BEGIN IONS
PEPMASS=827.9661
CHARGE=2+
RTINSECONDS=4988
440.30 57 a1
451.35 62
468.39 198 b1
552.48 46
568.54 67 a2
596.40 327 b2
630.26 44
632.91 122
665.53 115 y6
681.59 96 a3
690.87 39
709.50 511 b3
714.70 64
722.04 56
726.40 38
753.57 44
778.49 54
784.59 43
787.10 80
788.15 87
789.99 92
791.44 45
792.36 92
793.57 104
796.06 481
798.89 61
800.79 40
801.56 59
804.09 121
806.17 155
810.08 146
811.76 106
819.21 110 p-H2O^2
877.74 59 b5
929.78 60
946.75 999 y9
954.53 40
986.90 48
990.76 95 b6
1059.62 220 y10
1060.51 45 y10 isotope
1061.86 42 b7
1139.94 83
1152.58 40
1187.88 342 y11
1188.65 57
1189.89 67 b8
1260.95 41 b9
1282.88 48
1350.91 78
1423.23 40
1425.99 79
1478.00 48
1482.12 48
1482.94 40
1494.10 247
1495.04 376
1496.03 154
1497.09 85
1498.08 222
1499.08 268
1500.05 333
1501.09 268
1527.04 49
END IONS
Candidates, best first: {"(+304.21)-YQIPALAQAGYR": "almost certain, 99%"}
Elemental formula: C70[13C]7H120N18[15N]2O20; Monoisotopic mass: 1653.9163 Da; Share of listed intensity explained: 40%; Backbone bonds with an ion: 8 of 11; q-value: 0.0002; From protein: Bifunctional epoxide hydrolase 2 (EPHX2, P34913); Location: 276-287; Taxon: Homo sapiens

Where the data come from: The sample derives from Homo sapiens. Experimental condition: strain: HEK293T; material: cell lysate, soluble fraction after heating; treatment: thermal gradient 42-62 °C (PISA). Digestion enzyme: trypsin. Fragmentation by CID; spectra measured on Orbitrap Eclipse. Fragments were measured at unit resolution, so match them within 0.5 m/z.